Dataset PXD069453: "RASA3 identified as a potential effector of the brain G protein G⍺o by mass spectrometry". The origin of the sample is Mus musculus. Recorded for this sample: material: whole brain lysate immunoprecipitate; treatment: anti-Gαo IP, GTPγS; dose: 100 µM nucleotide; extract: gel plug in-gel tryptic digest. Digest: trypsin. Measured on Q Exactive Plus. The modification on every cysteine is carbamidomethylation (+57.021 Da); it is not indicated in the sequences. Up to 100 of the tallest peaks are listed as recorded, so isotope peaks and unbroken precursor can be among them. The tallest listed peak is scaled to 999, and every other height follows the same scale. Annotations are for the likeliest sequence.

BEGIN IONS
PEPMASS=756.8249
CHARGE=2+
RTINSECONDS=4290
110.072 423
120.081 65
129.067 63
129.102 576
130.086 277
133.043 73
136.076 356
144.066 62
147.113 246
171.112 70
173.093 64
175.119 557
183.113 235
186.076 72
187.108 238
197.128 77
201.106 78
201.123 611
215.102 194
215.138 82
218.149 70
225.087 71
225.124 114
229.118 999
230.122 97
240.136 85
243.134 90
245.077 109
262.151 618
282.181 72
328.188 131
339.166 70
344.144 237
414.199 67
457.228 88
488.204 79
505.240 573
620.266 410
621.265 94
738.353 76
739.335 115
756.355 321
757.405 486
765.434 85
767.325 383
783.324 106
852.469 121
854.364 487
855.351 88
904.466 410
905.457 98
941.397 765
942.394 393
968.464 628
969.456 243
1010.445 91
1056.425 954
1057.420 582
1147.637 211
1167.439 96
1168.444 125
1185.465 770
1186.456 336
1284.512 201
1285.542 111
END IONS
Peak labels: immonium F (120.08), y1 (175.12), DV-CO internal (187.11), a2 (201.12), DV internal (215.10), b2 (229.12), b2 iso1 (230.12), ED internal (245.08), y2 (262.15), b3 (328.19), DVE internal (344.14), b4 (457.23), y4-NH3 (488.20), y4 (505.24), y5 (620.27), y5 iso1 (621.27), y6 (767.33), y7 (854.36), y8 (941.40), y8 iso1 (942.39), y9 (1056.43), y9 iso1 (1057.42), y10-NH3 (1168.44), y10 (1185.47)
ID: LDVEDSSFDQDSR, firm
Formula: C61H93N17O28
Calculated monoisotopic mass: 1511.6376 Da
Error: -1.6 ppm
Matched intensity: 57%
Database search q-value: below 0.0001
Protein: Actin-binding LIM protein 2 (Ablim2, Q8BL65)
Protein's organism: Mus musculus
Precursor neutral mass: 1511.635 Da